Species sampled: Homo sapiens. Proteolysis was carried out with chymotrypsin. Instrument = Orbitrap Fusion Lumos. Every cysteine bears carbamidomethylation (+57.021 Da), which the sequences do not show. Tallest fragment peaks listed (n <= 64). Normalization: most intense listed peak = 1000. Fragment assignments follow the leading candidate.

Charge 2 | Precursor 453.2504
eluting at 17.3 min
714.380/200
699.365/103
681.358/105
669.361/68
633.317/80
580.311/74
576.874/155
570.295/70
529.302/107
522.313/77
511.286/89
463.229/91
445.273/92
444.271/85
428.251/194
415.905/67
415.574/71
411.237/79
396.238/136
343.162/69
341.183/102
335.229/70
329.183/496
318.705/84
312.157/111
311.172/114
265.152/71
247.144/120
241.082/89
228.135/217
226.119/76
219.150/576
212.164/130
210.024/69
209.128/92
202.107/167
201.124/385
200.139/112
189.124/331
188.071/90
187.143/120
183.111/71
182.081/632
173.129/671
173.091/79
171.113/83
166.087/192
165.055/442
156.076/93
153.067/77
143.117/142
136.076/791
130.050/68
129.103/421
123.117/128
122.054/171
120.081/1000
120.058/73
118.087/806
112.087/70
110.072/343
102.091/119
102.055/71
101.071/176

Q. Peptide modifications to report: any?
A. None.

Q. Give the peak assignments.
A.
mz,ion
118.087,y1
189.124,y2
201.124,b2
329.183,b3
428.251,b4
529.302,b5
171.113,y2-18
183.111,b2-18
311.172,b3-18
312.157,b3-17
511.286,b5-18
699.365,b7-18
173.129,a2
101.071,Imm-Q

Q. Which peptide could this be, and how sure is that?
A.
#1 TVQVTSTAV (confident)

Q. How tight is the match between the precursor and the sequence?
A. The computed m/z is 453.2506; the error is therefore -0.3 ppm.

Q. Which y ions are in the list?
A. y1 and y2.